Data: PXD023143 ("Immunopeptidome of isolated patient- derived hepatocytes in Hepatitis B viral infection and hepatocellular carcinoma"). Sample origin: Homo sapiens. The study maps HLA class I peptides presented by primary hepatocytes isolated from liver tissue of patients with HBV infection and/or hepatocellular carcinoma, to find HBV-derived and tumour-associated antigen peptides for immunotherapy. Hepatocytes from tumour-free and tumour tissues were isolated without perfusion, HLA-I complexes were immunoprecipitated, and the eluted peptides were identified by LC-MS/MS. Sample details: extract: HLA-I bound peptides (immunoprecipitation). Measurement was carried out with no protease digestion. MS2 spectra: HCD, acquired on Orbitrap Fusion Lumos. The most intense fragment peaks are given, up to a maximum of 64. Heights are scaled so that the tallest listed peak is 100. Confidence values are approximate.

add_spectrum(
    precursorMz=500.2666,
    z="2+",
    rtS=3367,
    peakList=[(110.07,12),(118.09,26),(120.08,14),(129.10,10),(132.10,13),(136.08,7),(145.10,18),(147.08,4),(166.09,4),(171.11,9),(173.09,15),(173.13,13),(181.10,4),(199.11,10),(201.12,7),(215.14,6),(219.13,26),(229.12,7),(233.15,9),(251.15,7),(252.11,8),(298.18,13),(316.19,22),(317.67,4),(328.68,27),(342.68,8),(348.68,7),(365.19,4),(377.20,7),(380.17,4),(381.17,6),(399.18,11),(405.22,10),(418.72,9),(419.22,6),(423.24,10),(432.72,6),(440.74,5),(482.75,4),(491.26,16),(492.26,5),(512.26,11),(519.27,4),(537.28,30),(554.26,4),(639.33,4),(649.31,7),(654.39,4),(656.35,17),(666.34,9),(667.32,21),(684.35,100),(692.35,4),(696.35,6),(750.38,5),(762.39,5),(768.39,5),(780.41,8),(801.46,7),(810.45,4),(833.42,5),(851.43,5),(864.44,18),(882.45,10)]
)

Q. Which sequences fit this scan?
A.
1. TAIHNFPTV	high

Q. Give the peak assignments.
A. b6 at 684.35, b5 at 537.28, y2 at 219.13, y1 at 118.09, y3 at 316.19, b6-NH3 at 667.32, b8-H2O at 864.44, a2 at 145.10, a6 at 656.35, precursor-H2O^2 at 491.26, b2 at 173.09, imm(F) at 120.08, y3-H2O at 298.18, imm(H) at 110.07, internal IHNF at 512.26, internal HNF at 399.18, b4 at 423.24, b8 at 882.45, internal PT at 199.11, internal PT-CO at 171.11, b6-H2O at 666.34, internal HN at 252.11, b6^2 at 342.68, y2-H2O at 201.12, y6-H2O^2 at 348.68, internal IH at 251.15, y6-H2O at 696.35, b8-H2O^2 at 432.72, y8-H2O^2 at 440.74, internal IHN at 365.19, b5-H2O at 519.27, internal PT-H2O at 181.10

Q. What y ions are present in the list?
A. y1, y2 and y3.

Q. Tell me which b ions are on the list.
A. b2, b4, b5, b6 and b8.